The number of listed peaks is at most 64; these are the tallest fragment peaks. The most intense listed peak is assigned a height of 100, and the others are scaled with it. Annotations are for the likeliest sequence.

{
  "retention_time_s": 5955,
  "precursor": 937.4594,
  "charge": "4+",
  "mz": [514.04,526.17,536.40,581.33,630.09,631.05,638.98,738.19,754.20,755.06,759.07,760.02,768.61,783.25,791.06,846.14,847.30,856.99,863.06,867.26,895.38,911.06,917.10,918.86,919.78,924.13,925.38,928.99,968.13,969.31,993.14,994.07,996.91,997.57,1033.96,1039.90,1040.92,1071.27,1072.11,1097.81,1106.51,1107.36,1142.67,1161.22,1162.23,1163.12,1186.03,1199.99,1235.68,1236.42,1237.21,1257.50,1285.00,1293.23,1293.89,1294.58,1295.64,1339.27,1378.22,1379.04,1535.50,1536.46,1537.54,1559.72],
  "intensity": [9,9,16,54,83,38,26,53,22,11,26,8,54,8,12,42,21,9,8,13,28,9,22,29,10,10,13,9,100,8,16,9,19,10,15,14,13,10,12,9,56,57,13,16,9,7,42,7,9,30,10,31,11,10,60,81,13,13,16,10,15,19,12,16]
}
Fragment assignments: y6 630.09, y7 +E 759.07, y8 +S 846.14, y9 +F 993.14, y11 +PA 1161.22, y11^2 581.33, y20^2 1106.51, y20^3 738.19, y22^2 +DA 1199.99, y23^2 +D 1257.50, b5 754.20, b6 +L 867.26, b8 +GF 1071.27, b12 1535.50, b19^2 1186.03, b20^2 +T 1236.42, b21^2 +D 1293.89, a3 514.04, y6 13C 631.05, b5 13C 755.06, y7 13C 760.02, y8 13C 847.30, y9 13C 994.07, y11 13C 1162.23
Likeliest peptide: [+229.1629]-PNTLVLGFYDDAPPQDHFLTDPAFSEPAEGTR (prob. 0.90)
Modifications: a TMT 6/10/11-plex tag on the N-terminus
Elemental formula: C167[13C]4H249N40[15N]O54
Calculated mass: 3745.8103 Da
Precursor mass error: -0.5 ppm
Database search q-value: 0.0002
Protein: Solute carrier family 12 member 9 (Slc12a9, Q99MR3)
Location: 624-655
Taxon: Mus musculus
Residues whose order the peaks leave open: P1-V5, G7-F8, D11-A12, P13-L19, P22-A23, P27-R32

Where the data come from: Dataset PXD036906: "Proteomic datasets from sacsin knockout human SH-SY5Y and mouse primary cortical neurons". Sample source (organism): Mus musculus. Proteins were subjected to digestion with trypsin. Tandem mass spectra were obtained by CID. MS2 resolution: low (0.5 m/z tolerance).